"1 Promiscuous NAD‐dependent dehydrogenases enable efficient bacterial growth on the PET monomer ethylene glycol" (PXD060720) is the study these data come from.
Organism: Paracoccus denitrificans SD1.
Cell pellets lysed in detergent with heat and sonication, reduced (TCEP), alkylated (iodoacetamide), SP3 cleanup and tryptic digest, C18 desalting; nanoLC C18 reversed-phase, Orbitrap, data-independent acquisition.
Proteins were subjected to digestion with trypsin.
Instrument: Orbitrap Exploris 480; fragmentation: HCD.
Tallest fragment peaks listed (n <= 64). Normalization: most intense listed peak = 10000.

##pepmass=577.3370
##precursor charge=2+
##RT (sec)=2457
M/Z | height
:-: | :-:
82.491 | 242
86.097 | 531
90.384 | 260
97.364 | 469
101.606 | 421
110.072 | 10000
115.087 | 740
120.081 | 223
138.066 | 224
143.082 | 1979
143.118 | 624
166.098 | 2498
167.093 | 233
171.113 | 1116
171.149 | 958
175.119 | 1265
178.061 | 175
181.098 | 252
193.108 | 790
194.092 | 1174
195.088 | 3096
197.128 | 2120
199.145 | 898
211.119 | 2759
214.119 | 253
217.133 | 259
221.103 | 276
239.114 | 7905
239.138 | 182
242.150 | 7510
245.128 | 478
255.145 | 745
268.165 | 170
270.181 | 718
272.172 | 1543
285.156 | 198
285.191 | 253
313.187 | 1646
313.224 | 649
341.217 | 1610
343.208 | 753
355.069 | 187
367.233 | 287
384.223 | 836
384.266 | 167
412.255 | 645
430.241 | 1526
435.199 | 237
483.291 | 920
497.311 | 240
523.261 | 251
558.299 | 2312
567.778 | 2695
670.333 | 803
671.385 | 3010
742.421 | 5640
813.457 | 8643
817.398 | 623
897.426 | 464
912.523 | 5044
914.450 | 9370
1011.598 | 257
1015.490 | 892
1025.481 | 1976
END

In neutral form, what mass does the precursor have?
1152.659 Da, from (m/z − 1.00728) × 2.

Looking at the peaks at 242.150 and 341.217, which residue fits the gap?
Subtraction gives 99.067, which matches the residue mass of valine (V) (99.068).

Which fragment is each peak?
175.119 y1; 272.172 y2; 343.208 y3; 430.241 y4; 558.299 y5; 671.385 y6; 742.421 y7; 813.457 y8; 912.523 y9; 1011.598 y10; 143.082 b2; 242.150 b3; 341.217 b4; 412.255 b5; 483.291 b6; 255.145 y2-17; 115.087 a2; 313.224 a4; 143.118 AV-28 internal; 171.113 AV internal; 171.149 VV-28 internal; 199.145 VV internal; 270.181 AVV internal; 313.187 ALQ internal; 384.223 AALQ internal; 86.097 immonium L/I

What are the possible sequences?
AAVVAALQSAPR
Chance of being right: 0.99